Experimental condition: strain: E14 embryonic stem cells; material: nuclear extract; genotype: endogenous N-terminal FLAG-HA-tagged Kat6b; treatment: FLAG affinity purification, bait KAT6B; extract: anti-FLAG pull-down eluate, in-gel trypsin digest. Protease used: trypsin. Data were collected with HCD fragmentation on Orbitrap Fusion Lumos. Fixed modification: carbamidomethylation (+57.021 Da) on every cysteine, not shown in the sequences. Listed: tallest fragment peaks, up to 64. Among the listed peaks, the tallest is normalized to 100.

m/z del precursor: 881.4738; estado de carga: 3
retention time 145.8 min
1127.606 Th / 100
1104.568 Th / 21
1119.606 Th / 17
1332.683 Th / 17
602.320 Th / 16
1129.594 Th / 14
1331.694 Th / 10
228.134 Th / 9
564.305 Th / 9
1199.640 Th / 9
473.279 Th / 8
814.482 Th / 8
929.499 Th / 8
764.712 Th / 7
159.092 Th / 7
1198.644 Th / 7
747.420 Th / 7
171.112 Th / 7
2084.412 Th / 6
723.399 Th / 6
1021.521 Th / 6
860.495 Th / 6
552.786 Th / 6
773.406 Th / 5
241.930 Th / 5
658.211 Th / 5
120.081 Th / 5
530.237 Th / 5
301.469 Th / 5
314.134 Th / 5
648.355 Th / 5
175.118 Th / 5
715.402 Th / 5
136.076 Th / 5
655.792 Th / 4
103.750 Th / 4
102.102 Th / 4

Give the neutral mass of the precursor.
2641.400 Da; that is (m/z − 1.00728) times 3.

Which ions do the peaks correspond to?
175.12 -> y(1) +R; 473.28 -> y(4) +ALN; 602.32 -> y(5) +E; 715.40 -> y(6) +L; 814.48 -> y(7) +V; 929.50 -> y(8) +D; 1127.61 -> y(10) +PT; 564.31 -> y(10)^2+; 1198.64 -> y(11) +A; 648.36 -> b(5); 747.42 -> b(6) +V; 860.50 -> b(7) +L; 1104.57 -> b(9) +DE; 552.79 -> b(9)^2+; 1331.69 -> b(11) +LN; 1199.64 -> b(10)-18; 228.13 -> LN internal; 314.13 -> PTD internal; 136.08 -> Y immonium; 159.09 -> W immonium

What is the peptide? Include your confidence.
KGYWIVLDELNLAPTDVLEALNR (0.99)

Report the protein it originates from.
Midasin (Mdn1, A2ANY6), residues 1140 to 1162.

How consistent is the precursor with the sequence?
Calculated m/z 881.4778 implies an error of -4.5 ppm.

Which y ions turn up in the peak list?
y1, y4, y5, y6, y7, y8, y10 and y11.